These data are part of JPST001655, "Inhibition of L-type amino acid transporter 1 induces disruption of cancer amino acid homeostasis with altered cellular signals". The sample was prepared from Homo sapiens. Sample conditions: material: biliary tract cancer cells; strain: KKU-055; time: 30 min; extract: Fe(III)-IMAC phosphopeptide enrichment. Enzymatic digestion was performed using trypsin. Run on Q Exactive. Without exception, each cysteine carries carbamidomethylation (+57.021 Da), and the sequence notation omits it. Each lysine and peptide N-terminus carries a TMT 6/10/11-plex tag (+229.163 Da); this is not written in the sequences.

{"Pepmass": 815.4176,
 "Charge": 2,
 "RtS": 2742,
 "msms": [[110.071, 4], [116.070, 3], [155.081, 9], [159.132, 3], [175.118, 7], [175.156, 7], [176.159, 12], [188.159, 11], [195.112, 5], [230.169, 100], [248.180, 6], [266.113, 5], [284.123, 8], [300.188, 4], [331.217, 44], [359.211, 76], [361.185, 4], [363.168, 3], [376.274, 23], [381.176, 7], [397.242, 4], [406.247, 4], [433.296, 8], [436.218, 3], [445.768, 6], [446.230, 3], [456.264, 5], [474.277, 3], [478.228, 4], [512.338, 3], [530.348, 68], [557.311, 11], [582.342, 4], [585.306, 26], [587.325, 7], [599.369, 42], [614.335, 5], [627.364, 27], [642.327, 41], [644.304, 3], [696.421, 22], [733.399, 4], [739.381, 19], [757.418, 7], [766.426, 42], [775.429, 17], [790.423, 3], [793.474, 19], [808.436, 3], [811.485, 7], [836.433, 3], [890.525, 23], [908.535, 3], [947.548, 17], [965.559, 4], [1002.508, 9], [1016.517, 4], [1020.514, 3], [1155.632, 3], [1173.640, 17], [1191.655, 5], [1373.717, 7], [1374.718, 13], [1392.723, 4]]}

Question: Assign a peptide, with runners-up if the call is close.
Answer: EPEGPPPS(+79.97)PGK - 99%

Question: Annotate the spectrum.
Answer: 155.08: int(GP) | 195.11: int(PP) | 230.17: intact tag | 266.11: int(PEG-H2O) | 284.12: int(PEG) | 331.22: a1+ | 359.21: b1+ | 376.27: y1+ | 381.18: int(PEGP) | 397.24: y6-H3PO4++ | 433.30: y2+ | 445.77: y7-H3PO4++ | 446.23: y6++ | 456.26: b2+ | 474.28: y8-H3PO4++ | 478.23: int(PEGPP) | 512.34: y3-H2O+ | 530.35: y3+ | 557.31: a3+ | 585.31: b3+ | 587.33: y10-H3PO4++ | 599.37: y4-H3PO4+ | 614.34: a4+ | 642.33: b4+ | 696.42: y5-H3PO4+ | 739.38: b5+ | 766.43: p-H3PO4++ | 793.47: y6-H3PO4+ | 808.44: a6+ | 836.43: b6+ | 890.53: y7-H3PO4+ | 947.55: y8-H3PO4+ | 1002.51: b8-H3PO4+ | 1173.64: y10-H3PO4+

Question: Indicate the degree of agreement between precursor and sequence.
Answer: The error is -0.6 ppm, given a calculated m/z of 815.4181.

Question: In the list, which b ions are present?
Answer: b1, b2, b3, b4, b5 and b6.

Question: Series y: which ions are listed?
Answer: y1, y2, y3 and y6.

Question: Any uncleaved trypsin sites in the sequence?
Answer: Missed sites: 0.